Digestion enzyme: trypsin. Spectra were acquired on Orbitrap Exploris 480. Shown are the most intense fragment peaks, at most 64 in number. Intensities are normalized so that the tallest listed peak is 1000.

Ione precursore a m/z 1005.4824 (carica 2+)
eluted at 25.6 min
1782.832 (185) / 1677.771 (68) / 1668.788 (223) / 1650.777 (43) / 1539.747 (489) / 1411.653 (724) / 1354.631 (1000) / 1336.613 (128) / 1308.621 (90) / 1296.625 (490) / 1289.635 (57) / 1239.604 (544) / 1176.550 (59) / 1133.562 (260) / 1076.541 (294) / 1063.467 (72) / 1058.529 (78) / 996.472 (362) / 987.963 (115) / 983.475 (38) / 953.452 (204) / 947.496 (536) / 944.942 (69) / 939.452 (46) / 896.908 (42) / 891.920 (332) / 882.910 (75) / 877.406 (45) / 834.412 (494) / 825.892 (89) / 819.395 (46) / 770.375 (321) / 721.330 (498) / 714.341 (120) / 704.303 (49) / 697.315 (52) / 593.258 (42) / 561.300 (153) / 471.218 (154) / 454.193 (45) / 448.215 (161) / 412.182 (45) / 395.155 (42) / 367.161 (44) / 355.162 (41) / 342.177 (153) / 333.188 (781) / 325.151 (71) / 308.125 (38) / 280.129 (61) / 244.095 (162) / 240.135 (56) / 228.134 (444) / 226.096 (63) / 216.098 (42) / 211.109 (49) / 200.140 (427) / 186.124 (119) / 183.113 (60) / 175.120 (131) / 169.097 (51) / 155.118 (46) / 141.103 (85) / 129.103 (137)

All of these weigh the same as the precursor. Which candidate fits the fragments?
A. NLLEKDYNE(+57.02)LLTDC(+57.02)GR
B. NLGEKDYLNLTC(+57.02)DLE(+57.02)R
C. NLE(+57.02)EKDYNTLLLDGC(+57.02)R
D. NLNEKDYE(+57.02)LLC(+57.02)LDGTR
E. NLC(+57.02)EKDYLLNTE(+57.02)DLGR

Candidate D: NLNEKDYE(+57.02)LLC(+57.02)LDGTR. Matched b and y ions stand at 8 for A, 4 for B, 6 for C, 24 for D and 4 for E.

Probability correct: 85%
Peak labels:
m/z 175.120: y1
m/z 333.188: y3
m/z 448.215: y4
m/z 561.300: y5
m/z 721.330: y6
m/z 834.412: y7
m/z 947.496: y8
m/z 1133.562: y9
m/z 1296.625: y10
m/z 1411.653: y11
m/z 1539.747: y12
m/z 770.375: y12++
m/z 1668.788: y13
m/z 1782.832: y14
m/z 891.920: y14++
m/z 228.134: b2
m/z 342.177: b3
m/z 471.218: b4
m/z 714.341: b6
m/z 877.406: b7
m/z 1063.467: b8
m/z 1176.550: b9
m/z 1289.635: b10
m/z 1677.771: b13
m/z 704.303: y6-NH3
m/z 1650.777: y13-H2O
m/z 825.892: y13-H2O++
m/z 882.910: y14-H2O++
m/z 939.452: y15-H2O++
m/z 211.109: b2-NH3
m/z 325.151: b3-NH3
m/z 454.193: b4-NH3
m/z 697.315: b6-NH3
m/z 200.140: a2
m/z 996.472: prec-H2O++
m/z 216.098: internal NE-CO
m/z 244.095: internal NE
m/z 593.258: internal KDYE(+57.02)